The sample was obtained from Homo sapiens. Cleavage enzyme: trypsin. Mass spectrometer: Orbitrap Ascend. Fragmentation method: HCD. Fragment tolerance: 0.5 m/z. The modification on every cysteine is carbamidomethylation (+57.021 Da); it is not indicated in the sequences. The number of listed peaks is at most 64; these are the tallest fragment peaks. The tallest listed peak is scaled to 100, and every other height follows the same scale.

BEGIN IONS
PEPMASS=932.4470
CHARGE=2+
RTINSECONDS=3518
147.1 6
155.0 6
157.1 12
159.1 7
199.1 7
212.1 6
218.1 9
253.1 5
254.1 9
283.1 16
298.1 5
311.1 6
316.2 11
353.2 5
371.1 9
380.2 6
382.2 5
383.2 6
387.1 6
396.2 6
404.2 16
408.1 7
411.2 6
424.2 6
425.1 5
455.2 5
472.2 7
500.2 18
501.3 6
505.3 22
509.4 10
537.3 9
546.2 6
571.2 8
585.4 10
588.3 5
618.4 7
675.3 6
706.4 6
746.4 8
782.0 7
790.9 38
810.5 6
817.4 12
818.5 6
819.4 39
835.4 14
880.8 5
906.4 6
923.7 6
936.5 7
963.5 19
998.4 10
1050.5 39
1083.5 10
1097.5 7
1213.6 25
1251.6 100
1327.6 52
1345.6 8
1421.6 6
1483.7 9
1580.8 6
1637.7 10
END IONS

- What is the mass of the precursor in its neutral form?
  By the relation M = (m/z − 1.00728) × 2, M is 1862.879 Da.

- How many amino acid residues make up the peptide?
  It contains 16 residues.

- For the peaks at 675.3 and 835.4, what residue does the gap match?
  The gap comes to 160.1. The residue that fits is cysteine (C) with carbamidomethylation, residue mass 160.0.

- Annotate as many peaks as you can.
  155.0 [y(1) +K[Label:13C(6)15N(2)]], 254.1 [y(2) +V], 546.2 [y(4) +EY], 675.3 [y(5) +E], 835.4 [y(6) +C], 936.5 [y(7) +T], 1083.5 [y(8) +F], 1251.6 [y(10) +PA], 1421.6 [y(12) +GI], 500.2 [b(5)], 817.4 [y(6)-H2O], 157.1 [a(2)], 472.2 [a(5)], 585.4 [a(6)], 923.7 [precursor-H2O^2+], 501.3 [b(5) iso1], 818.5 [y(6)-H2O iso1]

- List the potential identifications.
  AIEEGIPAFTCEEYVK[Label:13C(6)15N(2)], 99%

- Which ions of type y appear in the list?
  y1, y2, y4, y5, y6, y7, y8, y10 and y12.

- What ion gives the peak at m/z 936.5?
  Ion: y(7). m/z: 936.5. Corresponds to the last 7 residues (TCEEYVK), charge 1+.

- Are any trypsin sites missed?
  None present.

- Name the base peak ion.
  Identity of m/z 1251.6: y(10) - the last 10 residues (PAFTCEEYVK), charge 1+.